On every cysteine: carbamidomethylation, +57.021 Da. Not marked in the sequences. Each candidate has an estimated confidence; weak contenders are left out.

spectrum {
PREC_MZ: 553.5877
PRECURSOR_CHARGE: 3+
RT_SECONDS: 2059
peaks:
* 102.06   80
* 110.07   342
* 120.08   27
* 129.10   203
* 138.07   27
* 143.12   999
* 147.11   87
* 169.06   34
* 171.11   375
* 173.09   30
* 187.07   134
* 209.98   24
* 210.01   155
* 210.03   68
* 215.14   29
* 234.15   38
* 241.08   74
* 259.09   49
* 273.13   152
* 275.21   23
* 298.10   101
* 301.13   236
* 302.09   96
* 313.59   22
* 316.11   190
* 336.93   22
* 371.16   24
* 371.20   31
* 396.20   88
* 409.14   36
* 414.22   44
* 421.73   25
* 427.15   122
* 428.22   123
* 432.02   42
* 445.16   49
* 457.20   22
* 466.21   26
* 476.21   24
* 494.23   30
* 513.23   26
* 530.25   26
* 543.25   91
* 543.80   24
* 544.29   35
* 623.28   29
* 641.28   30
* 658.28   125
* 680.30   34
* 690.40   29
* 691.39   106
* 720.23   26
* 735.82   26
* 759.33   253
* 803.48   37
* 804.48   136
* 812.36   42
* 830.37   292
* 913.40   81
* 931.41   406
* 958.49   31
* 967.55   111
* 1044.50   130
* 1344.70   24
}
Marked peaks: 102.06 immonium E, 110.07 immonium H, 129.10 y1-H2O+, 143.12 a2+, 147.11 y1+, 169.06 int EG-H2O, 171.11 b2+, 173.09 int TA, 187.07 int EG, 215.14 int LT, 234.15 y2+, 241.08 int EE-H2O, 259.09 int EE, 298.10 int EGE-H2O, 316.11 int EGE, 371.20 y3+, 428.22 y4+, 445.16 int EGEE, 457.20 y9-H2O++, 466.21 y9++, 543.25 y5+, 658.28 y6+, 680.30 y13++, 735.82 y14-H2O++, 759.33 y7+, 812.36 y8-H2O+, 830.37 y8+, 913.40 y9-H2O+, 931.41 y9+, 1044.50 y10+
Putative peptide: AVEGEELTATDN[Deamidated]GHSK (confidence 99%)
Precursor error: -1.1 ppm
Explained intensity: 70%
From protein: Nucleolar protein 56 (At3g12860, A0A384L547)
Protein positions: 473-488
Observed mass: 1657.741 Da
Residues the ladder does not order: A1-V2, G4-E6

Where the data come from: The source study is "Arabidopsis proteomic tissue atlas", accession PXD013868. Sample from Arabidopsis thaliana. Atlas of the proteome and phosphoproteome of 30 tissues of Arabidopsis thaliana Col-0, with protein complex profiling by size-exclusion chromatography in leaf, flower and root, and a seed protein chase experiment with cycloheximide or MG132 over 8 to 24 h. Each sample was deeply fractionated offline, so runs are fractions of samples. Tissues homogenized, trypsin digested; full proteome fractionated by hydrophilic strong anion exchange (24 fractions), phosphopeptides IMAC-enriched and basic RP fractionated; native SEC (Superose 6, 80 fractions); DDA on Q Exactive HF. Experimental condition: strain: Columbia-0; genotype: wild type. Peptides were generated by digestion with trypsin. Acquired on Q Exactive HF with HCD.